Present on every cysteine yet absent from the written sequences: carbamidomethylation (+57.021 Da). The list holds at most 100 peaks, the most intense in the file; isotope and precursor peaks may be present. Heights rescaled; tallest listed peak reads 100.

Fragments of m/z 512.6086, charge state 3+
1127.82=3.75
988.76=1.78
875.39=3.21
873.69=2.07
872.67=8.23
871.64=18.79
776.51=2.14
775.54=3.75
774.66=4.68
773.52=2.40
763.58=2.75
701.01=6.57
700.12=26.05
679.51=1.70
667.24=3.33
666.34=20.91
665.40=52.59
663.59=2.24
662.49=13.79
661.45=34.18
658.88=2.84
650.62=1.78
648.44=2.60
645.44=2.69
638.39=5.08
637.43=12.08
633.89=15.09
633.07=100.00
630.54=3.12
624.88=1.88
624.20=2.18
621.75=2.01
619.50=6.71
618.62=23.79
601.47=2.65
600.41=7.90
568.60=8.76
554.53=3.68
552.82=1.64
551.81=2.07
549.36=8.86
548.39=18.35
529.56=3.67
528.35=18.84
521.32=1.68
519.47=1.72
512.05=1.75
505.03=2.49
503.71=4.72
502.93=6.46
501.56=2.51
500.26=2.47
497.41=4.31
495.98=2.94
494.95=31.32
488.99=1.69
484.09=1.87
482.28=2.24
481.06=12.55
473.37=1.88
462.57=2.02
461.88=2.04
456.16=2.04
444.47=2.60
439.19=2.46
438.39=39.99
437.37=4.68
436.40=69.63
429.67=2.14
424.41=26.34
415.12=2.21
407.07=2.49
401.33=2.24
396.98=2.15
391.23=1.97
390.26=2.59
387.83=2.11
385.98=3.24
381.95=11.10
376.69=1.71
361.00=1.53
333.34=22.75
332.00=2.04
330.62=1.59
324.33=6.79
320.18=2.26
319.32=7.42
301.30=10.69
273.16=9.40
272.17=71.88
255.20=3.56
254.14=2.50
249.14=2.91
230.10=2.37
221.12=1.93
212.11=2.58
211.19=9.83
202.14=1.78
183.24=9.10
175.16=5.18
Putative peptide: HYNLHPLIFEPR
Certainty: 99%
Modifications: none; Chemical formula: C73H106N20O17; Precursor mass error: -0.3 ppm; Bond coverage: 10 of 11; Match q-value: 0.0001; Protein match: TRUD domain-containing protein (Tb11.02.3800, Q385G9); Protein positions: 206-217; Observed mass: 1534.804 Da
What each peak is:
| m/z | ion |
|---|---|
| 175.16 | y1 |
| 272.17 | y2 |
| 401.33 | y3 |
| 548.39 | y4 |
| 661.45 | y5 |
| 774.66 | y6 |
| 387.83 | y6++ |
| 871.64 | y7 |
| 436.40 | y7++ |
| 505.03 | y8++ |
| 618.62 | y10++ |
| 700.12 | y11++ |
| 301.30 | b2 |
| 528.35 | b4 |
| 665.40 | b5 |
| 333.34 | b5++ |
| 381.95 | b6++ |
| 438.39 | b7++ |
| 494.95 | b8++ |
| 568.60 | b9++ |
| 633.07 | b10++ |
| 637.43 | a5 |
| 549.36 | y4 iso1 |
| 662.49 | y5 iso1 |
| 666.34 | b5 iso1 |
| 872.67 | y7 iso1 |

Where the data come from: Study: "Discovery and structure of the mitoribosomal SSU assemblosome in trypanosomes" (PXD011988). The sample was taken from Trypanosoma brucei brucei TREU927. Recorded for this sample: strain: TREU927; material: affinity-purified mitoribosomal small subunit assembly intermediate. The protease used was trypsin. The mass spectrometer was LTQ Orbitrap Elite. Low-resolution MS/MS; allow 0.5 m/z on fragment masses.